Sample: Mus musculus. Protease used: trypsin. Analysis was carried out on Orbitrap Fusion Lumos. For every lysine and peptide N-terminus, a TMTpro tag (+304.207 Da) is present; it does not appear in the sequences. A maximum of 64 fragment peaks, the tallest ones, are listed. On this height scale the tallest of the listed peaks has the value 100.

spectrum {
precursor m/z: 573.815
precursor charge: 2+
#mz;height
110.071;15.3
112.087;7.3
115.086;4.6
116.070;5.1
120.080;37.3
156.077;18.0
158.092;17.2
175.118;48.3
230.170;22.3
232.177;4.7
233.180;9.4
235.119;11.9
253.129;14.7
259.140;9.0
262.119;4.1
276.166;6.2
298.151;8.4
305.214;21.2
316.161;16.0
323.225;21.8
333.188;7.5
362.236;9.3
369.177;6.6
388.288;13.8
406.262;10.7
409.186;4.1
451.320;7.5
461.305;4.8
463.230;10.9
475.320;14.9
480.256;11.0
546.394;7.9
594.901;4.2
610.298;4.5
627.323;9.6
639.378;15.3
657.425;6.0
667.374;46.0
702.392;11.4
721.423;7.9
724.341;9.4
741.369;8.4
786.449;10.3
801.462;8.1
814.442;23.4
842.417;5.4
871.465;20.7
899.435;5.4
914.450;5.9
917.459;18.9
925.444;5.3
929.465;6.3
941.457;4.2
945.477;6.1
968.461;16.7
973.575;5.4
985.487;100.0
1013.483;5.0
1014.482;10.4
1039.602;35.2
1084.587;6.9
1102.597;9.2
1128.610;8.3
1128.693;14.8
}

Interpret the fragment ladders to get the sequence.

Precursor m/z 573.815, charge 2+, neutral mass 1145.615 Da.

y-ion series, C-terminus onward, starting at 19.018 (water plus a proton):
y1 175.118: +156.100 = R
y2 276.166: +101.048 = T
y3 333.188: +57.022 = G
y4 480.256: +147.068 = F
y5 627.323: +147.067 = F
y6 741.369: +114.046 = N
What is left from the last y ion to MH+: 405.25 = T with the terminal +304.21

b series, N-terminal end first, starting from the mass of a proton (1.007):
b1 406.262: +405.255 = T with the terminal +304.21
b3 667.374: +261.112 = tentatively F + N, order unknown
b4 814.442: +147.068 = F
b5 871.465: +57.023 = G
Whole peptide (MH+, less water) minus the last b ion: 257.15 = tentatively R + T, order unknown

Sequence matched: TNFFGTR (theoretical mass 1145.615 Da).

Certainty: near certain
Ion assignments: 112.087 = Imm-R-17, 120.080 = Imm-F, 158.092 = y1-17, 175.118 = y1, 259.140 = y2-17, 276.166 = y2, 305.214 = cleaved tag, 316.161 = y3-17, 333.188 = y3, 406.262 = b1, 409.186 = NFF internal, 463.230 = y4-17, 480.256 = y4, 610.298 = y5-17, 627.323 = y5, 639.378 = a3, 667.374 = b3, 724.341 = y6-17, 741.369 = y6, 786.449 = a4, 814.442 = b4, 871.465 = b5